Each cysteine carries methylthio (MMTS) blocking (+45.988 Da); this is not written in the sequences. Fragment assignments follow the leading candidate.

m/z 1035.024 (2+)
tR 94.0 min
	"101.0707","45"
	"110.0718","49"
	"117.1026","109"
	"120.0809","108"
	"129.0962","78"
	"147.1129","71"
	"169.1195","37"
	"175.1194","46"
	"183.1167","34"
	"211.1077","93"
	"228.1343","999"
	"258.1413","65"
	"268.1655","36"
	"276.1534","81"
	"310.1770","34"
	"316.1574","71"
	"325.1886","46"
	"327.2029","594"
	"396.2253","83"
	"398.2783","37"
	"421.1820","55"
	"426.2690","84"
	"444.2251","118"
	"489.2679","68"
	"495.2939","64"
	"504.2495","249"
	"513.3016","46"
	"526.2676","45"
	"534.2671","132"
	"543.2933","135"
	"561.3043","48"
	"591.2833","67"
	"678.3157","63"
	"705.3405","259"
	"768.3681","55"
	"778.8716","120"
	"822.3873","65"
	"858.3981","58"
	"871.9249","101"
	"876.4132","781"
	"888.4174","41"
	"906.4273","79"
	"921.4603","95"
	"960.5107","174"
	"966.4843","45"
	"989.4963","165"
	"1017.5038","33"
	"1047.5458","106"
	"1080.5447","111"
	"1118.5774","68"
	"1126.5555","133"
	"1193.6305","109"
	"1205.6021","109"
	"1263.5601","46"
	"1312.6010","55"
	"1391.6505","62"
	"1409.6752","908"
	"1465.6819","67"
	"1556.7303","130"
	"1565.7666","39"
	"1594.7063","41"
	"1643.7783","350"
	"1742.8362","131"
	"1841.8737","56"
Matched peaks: 147.1129 is y1+ +K, 276.1534 is y2+ +E, 504.2495 is y4+ +PM, 591.2833 is y5+ +S, 678.3157 is y6+ +S, 876.4132 is y8+ +PT, 989.4963 is y9+ +L, 1126.5555 is y10+ +H, 1312.6010 is y12+ +GE, 1409.6752 is y13+ +P, 705.3405 is y13++, 1556.7303 is y14+ +F, 778.8716 is y14++, 1643.7783 is y15+ +S, 822.3873 is y15++, 1742.8362 is y16+ +V, 871.9249 is y16++, 921.4603 is y17++ +V, 228.1343 is b2+ +VQ, 327.2029 is b3+ +V, 426.2690 is b4+ +V, 513.3016 is b5+ +S, 1080.5447 is b10+, 1193.6305 is b11+ +L, 258.1413 is y2-H2O+, 858.3981 is y8-H2O+, 1391.6505 is y13-H2O+, 211.1077 is b2-NH3+, 310.1770 is b3-NH3+, 495.2939 is b5-H2O+, 398.2783 is a4+, 421.1820 is int(PGEH), 534.2671 is int(PGEHL), 101.0707 is imm Q, 110.0718 is imm H, 120.0809 is imm F
Best hit: VQVVSFPGEHLPTSSPMEK (high, 99%)
Elemental formula: C92H145N23O29S
Theoretical neutral mass: 2068.0299 Da
Bond coverage: 14 of 18
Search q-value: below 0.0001
From protein: Amine oxidase (AOC3, A0A1D5PTV1)
Position in protein: 595-613
Protein's organism: Gallus gallus
Order taken from the database: V1-Q2, G8-E9, P12-T13, P16-M17

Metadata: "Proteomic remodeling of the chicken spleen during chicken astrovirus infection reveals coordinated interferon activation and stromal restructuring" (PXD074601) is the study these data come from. The sample is from Gallus gallus. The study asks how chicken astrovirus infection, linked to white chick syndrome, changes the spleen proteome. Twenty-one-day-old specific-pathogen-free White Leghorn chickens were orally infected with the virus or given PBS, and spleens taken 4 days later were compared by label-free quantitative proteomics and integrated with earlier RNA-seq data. The sample: strain: specific-pathogen-free White Leghorn; material: spleen; time: 4 days post-infection. Digestion was done with trypsin. The data come from Q Exactive.